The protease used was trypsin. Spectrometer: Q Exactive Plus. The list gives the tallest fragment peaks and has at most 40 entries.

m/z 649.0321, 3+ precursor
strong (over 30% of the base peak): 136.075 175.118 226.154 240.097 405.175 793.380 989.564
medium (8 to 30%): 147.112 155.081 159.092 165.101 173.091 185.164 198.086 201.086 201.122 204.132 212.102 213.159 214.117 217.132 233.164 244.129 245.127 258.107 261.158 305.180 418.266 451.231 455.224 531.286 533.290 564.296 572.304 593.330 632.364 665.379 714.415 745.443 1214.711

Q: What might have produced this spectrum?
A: [Acetyl]-SQFIVNPKPFLVDLTGK, 99%

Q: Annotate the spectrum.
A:
| m/z | ion |
|---|---|
| 147.112 | y(1) |
| 185.164 | int IV-28 |
| 201.122 | y(4)-17^2 |
| 204.132 | y(2) |
| 212.102 | int NP |
| 213.159 | int IV |
| 214.117 | int VN |
| 217.132 | int PF-28 |
| 226.154 | int PK |
| 233.164 | int FI-28 |
| 240.097 | b(2)-18 |
| 245.127 | int PF |
| 258.107 | b(2) |
| 261.158 | int FI |
| 305.180 | y(3) |
| 405.175 | b(3) |
| 418.266 | y(4) |
| 533.290 | y(5) |
| 572.304 | int PFLVD |
| 632.364 | y(6) |
| 714.415 | y(13)^2 |
| 745.443 | y(7) |
| 989.564 | y(9) |
| 1214.711 | y(11) |